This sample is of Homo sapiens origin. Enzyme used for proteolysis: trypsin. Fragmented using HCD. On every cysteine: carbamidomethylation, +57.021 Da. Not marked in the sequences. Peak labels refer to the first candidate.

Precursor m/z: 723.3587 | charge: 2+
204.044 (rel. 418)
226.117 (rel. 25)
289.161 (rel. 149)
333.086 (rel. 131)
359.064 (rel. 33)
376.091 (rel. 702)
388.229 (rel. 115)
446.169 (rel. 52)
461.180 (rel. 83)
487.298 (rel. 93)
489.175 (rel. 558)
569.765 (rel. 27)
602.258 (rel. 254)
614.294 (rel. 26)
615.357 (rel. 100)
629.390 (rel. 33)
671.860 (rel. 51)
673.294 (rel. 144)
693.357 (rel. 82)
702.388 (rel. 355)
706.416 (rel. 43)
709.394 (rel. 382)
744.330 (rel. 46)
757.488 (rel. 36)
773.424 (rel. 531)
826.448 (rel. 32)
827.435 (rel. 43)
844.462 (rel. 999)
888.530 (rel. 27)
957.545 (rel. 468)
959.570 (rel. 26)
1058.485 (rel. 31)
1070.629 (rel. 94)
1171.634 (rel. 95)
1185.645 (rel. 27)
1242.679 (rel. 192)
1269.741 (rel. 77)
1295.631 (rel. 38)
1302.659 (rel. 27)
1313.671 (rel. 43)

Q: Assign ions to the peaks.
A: b1 (204.044), y2 (289.161), b3 (376.091), y3 (388.229), a4 (461.180), y4 (487.298), b4 (489.175), b5 (602.258), y5 (615.357), b6 (673.294), y6 (702.388), b7 (744.330), y7 (773.424), y8-H2O (826.448), y8-NH3 (827.435), y8 (844.462), y9 (957.545), b10 (1058.485), y10 (1070.629), y12 (1242.679)

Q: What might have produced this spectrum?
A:
- (carb)-CGDLLAASQVVNR: confident, 99%

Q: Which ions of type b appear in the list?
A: b1, b3, b4, b5, b6, b7 and b10.

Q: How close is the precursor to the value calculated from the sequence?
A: The calculated value is m/z 723.3619, and the resulting error is -4.4 ppm.

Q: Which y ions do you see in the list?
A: y2, y3, y4, y5, y6, y7, y8, y9, y10 and y12.